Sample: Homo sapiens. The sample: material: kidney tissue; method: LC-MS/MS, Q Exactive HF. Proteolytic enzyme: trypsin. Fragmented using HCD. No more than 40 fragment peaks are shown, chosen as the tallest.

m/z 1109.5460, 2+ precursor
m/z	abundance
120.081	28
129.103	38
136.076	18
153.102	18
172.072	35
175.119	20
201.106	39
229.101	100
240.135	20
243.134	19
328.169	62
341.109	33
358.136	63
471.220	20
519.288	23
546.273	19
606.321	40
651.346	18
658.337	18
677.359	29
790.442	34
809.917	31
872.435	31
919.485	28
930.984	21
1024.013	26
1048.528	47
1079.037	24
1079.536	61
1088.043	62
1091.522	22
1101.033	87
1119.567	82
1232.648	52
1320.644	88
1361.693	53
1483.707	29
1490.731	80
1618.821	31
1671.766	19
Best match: (carb)-QADLEKEELAEELASSLSGR (almost certain, 99%)
Intensity explained: 55%
Cleavages seen: 15 of 19
Species: Homo sapiens
Order not fixed by the main ion series: A2-D3, S16-G19
Interpreted peaks: 175.119 (y1), 519.288 (y5), 606.321 (y6), 677.359 (y7), 790.442 (y8), 919.485 (y9), 1048.528 (y10), 1119.567 (y11), 1232.648 (y12), 1361.693 (y13), 1490.731 (y14), 1618.821 (y15), 809.917 (y15 2+), 930.984 (y17 2+), 1024.013 (y19 2+), 172.072 (b1), 358.136 (b3), 471.220 (b4), 341.109 (b3-NH3), 1101.033 (p-NH3 2+), 243.134 (internal LE)
Probably mixed in: PMVFAGMYPLDQSEYNNLK, 2+, precursor 1109.03. Ions: 229.101 (b2), 328.169 (b3), 546.273 (b5), 651.346 (y5), 1320.644 (y11), 1483.707 (y12), 1671.766 (y14)